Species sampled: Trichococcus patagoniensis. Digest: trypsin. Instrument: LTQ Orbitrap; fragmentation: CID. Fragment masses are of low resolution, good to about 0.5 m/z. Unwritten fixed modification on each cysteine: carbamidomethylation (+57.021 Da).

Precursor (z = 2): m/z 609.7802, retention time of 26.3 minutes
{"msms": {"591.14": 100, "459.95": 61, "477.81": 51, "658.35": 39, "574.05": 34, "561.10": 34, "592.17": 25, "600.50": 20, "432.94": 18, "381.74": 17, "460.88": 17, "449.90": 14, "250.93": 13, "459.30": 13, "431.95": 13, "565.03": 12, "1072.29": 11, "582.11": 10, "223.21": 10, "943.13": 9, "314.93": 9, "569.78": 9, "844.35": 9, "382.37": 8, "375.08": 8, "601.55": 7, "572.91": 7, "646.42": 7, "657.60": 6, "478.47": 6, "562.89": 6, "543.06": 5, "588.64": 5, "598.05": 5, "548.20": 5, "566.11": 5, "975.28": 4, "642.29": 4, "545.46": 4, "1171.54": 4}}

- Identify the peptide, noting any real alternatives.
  {"AGDMWGPEVEK": "99%"}

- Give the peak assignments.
  b5-H2O 543.06, b5 561.10, y10^2 574.05, p-H2O^2 600.50, y6 658.35, y7 844.35, b9 943.13, y8 975.28, b10 1072.29

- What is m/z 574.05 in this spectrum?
  The ion at m/z 574.05 is y10^2, corresponding to the last 10 residues (GDMWGPEVEK), charge 2+.